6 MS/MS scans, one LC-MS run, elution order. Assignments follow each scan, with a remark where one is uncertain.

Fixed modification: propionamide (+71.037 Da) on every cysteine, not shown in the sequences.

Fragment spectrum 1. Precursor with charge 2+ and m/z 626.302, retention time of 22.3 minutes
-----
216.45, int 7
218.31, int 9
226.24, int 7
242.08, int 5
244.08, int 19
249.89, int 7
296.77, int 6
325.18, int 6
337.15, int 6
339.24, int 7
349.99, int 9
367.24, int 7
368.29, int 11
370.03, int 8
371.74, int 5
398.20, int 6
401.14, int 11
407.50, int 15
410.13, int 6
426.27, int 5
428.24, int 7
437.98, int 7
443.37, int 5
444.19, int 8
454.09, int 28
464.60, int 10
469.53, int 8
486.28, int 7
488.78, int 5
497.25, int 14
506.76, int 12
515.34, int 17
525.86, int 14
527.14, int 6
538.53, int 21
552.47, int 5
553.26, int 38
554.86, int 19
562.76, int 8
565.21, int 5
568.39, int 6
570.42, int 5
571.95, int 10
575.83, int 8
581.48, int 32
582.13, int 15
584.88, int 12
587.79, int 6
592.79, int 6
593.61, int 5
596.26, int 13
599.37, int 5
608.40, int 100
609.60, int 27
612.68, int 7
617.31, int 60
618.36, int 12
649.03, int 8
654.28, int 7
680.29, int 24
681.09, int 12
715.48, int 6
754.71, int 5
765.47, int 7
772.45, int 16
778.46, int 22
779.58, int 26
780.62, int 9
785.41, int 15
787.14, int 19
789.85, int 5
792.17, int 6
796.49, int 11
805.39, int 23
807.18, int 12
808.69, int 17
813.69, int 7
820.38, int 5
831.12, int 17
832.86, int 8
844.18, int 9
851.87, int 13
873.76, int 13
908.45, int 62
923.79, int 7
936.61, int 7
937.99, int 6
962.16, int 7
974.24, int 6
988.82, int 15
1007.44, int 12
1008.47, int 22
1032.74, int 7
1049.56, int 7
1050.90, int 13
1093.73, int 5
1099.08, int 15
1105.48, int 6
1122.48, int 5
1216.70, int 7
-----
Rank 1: EAAAEVDTGYPK isolated at M+1, very high
Calculated monoisotopic mass: 1249.5826 Da
Share of listed intensity explained: 23%
Protein's organism: Eubacterium maltosivorans
Stretches of unproven order: E1-A2, P11-K12
Assignments: y2-H2O+ = 226.24, y2+ or a3+ = 244.08, b4-H2O+ = 325.18, a5+ = 444.19, b5-H2O+ = 454.09, y10++ = 525.86, b6-H2O+ = 553.26, y5+ = 565.21, y6+ = 680.29, y7+ = 779.58, y7+ M+1 = 780.62, b8+ = 787.14, b9+ = 844.18, y8+ = 908.45, b10+ = 1007.44

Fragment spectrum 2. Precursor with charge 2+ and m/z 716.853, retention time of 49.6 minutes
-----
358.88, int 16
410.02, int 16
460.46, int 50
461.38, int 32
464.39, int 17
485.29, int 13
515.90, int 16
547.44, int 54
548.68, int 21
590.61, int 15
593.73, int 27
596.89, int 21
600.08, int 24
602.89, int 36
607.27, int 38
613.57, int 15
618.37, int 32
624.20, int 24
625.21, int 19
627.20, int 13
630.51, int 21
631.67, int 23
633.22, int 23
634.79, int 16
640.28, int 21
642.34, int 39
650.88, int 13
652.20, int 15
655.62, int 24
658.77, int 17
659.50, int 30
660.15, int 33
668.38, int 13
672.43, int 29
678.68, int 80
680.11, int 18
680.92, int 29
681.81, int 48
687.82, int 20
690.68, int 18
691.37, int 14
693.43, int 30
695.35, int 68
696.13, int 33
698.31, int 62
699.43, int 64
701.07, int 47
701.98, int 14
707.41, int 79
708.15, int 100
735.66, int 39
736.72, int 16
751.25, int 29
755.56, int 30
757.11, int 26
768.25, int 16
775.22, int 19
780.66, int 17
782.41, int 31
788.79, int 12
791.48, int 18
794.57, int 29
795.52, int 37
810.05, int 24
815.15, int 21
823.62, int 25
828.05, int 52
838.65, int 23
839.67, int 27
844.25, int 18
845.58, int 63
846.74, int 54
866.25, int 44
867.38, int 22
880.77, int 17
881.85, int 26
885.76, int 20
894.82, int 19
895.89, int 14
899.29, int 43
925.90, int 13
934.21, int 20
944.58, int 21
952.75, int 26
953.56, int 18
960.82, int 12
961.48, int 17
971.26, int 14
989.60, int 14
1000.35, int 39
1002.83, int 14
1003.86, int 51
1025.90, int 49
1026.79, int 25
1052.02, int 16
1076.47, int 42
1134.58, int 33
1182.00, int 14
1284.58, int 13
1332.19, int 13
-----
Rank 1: DLQN[Deamidated]GLIATEDSR, very high
Calculated monoisotopic mass: 1431.6842 Da
Share of listed intensity explained: 12%
Protein's organism: Eubacterium maltosivorans
Stretches of unproven order: G5-L6, T9-R13
Assignments: y11++ = 602.89, y5+ = 607.27, b6+ = 642.34, y12++ = 659.50, p-H2O++ = 708.15, b7+ = 755.56, y7+ = 791.48, y9+ = 961.48, y10+ = 1076.47

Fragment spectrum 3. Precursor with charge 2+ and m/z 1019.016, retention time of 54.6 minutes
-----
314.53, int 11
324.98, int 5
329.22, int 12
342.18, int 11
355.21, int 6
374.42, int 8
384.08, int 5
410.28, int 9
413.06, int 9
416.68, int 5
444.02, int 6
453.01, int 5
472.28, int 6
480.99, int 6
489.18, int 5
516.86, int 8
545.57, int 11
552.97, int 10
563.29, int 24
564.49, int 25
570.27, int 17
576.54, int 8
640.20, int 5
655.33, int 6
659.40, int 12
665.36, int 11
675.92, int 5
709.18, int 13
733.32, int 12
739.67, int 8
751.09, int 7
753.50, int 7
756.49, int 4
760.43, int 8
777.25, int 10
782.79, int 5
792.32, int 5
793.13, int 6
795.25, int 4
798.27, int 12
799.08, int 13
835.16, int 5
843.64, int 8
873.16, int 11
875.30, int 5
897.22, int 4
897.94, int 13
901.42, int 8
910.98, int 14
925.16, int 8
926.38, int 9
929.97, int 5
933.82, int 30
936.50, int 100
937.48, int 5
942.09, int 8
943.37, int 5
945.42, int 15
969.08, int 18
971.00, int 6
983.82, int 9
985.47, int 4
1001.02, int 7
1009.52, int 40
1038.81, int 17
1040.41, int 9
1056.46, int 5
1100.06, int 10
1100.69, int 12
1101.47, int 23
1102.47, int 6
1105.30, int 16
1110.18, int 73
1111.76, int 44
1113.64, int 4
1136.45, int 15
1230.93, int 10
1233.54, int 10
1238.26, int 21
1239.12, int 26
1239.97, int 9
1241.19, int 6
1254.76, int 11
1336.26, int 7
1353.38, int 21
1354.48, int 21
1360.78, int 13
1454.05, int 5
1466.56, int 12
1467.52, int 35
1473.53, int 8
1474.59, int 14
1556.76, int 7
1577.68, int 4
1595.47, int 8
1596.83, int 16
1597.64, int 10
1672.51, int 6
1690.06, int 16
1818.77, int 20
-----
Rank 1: VAAGAAEIDKCPYITDEAK isolated at M+1, very high
Calculated monoisotopic mass: 2034.9932 Da
Share of listed intensity explained: 41%
Protein's organism: Eubacterium maltosivorans
Stretches of unproven order: G4-E7, P12-Y13, T15-E17
Assignments: y3-H2O+ = 329.22, a5+ = 342.18, y5+ = 563.29, b7+ = 570.27, a8+ = 655.33, y6-NH3+ = 659.40, b8-H2O+ = 665.36, b9+ = 798.27, y16++ = 897.94, b10+ = 926.38, y17++ = 933.82, y8+ = 936.50, y8+ M+1 = 937.48, b18++ = 945.42, y18++ = 969.08, p-H2O++ = 1009.52, b11+ = 1100.69, y9+ = 1110.18, y11+ = 1353.38, y11+ M+1 = 1354.48, b13+ = 1360.78, y12+ = 1466.56, b15-H2O+ = 1556.76, y13-H2O+ = 1577.68, b17+ = 1818.77

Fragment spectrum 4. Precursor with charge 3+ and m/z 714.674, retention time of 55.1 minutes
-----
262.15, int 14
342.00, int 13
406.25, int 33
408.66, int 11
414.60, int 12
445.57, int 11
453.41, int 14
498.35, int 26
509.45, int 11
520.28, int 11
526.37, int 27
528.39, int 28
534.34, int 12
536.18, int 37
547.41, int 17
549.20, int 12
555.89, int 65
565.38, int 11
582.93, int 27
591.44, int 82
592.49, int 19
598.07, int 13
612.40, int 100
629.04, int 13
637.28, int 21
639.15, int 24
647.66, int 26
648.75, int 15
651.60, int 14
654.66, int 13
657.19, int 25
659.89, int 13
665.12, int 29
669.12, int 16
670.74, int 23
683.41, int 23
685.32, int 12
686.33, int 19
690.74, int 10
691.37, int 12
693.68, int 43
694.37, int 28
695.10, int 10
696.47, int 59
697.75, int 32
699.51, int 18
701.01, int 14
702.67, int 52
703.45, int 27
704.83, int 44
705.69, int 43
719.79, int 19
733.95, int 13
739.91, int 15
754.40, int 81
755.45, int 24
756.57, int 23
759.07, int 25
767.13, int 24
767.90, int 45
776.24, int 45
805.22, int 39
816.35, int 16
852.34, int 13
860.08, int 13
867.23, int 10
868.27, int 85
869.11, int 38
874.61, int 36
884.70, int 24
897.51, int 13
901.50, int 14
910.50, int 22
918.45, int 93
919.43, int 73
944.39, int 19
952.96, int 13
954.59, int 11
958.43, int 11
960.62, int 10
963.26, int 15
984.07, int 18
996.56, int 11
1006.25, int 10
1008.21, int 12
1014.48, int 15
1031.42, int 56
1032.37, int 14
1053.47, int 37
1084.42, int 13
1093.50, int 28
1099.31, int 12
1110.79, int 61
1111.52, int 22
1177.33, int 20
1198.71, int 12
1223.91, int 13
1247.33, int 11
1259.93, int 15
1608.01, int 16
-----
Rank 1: AKDNDGGFIIGGQNYGQGSSR isolated at M+1, very high
Calculated monoisotopic mass: 2139.9934 Da
Share of listed intensity explained: 37%
Protein's organism: Eubacterium maltosivorans
Stretches of unproven order: A1-F8, G18-S19
Assignments: y2+ = 262.15, y4+ = 406.25, y5+ = 534.34, y11++ = 555.89, y6+ = 591.44, y6+ M+1 = 592.49, y12++ = 612.40, b13++ = 637.28, y13++ = 669.12, b14++ = 694.37, y7+ = 754.40, y7+ M+1 = 755.45, b15++ = 776.24, b8+ = 805.22, y8+ = 868.27, y8+ M+1 = 869.11, b9-NH3+ = 901.50, b9+ = 918.45, b20++ = 984.07, y9+ = 996.56, b10+ = 1031.42, b10+ M+1 = 1032.37, y10+ = 1053.47

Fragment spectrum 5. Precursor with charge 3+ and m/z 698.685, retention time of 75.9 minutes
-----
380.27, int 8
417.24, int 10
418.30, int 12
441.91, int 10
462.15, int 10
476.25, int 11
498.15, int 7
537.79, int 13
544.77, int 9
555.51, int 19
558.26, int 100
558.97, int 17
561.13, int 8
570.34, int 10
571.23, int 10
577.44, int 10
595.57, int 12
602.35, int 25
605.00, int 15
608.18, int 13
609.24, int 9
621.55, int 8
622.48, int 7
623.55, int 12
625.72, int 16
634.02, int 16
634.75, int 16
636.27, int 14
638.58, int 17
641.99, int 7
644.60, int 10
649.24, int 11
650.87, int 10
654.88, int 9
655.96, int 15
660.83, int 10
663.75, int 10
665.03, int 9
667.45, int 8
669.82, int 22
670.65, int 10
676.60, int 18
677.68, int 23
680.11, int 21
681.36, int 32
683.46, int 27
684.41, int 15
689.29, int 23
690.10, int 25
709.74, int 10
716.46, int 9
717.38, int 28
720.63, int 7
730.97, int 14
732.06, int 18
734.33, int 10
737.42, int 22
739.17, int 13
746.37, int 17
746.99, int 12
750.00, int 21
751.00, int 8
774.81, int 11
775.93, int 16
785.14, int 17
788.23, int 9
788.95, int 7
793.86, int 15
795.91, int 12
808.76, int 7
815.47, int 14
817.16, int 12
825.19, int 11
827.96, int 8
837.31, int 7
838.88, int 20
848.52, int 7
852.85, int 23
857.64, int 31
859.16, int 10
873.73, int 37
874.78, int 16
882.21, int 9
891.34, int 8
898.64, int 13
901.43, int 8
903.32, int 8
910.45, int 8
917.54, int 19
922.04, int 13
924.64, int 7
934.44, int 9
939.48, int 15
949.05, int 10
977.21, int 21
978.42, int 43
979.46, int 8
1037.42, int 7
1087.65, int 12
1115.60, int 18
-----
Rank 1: unidentified

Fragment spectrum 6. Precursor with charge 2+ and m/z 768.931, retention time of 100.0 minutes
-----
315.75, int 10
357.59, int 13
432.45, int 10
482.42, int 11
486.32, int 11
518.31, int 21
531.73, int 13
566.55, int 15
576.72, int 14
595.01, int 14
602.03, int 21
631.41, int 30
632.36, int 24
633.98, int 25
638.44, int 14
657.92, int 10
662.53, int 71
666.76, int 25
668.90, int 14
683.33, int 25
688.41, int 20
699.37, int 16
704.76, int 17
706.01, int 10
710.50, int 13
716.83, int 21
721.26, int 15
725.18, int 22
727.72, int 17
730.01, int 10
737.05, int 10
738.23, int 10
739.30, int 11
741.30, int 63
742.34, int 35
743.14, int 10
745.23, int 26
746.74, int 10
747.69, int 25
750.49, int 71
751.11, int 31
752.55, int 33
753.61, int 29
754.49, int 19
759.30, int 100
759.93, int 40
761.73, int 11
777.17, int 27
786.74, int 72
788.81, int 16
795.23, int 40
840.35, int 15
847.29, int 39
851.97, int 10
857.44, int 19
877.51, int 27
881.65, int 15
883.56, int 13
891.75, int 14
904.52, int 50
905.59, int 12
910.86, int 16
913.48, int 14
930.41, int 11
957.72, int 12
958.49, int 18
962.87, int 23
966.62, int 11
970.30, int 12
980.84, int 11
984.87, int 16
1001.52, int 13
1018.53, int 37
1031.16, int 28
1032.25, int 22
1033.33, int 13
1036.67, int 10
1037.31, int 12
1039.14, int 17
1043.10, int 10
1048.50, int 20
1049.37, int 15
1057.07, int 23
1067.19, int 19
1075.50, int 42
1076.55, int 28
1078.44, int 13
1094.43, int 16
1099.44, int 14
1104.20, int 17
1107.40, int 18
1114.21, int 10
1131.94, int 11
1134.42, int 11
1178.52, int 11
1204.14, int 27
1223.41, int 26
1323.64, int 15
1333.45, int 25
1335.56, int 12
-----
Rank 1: IVTFGGGYPLVVEGK isolated at M+1, very high
Calculated monoisotopic mass: 1534.8395 Da
Share of listed intensity explained: 24%
Protein's organism: Eubacterium maltosivorans
Stretches of unproven order: I1-V2, T3-F4, P9-K15
Assignments: b5+ = 518.31, y13++ = 662.53, y7+ = 741.30, y7+ M+1 = 742.34, p-H2O++ = 759.30, b8+ = 795.23, y8+ = 904.52, y8+ M+1 = 905.59, y10+ = 1018.53, y11+ = 1075.50, y11+ M+1 = 1076.55, y13+ = 1323.64

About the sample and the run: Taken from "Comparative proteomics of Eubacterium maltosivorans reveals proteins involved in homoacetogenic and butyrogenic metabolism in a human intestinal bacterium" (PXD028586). The sample was prepared from Eubacterium maltosivorans. Conditions of this sample: material: cells; time: late exponential phase. The proteins had been digested by trypsin. Spectra were acquired by CID fragmentation; the instrument was LTQ Orbitrap. Fragment tolerance: 0.5 m/z.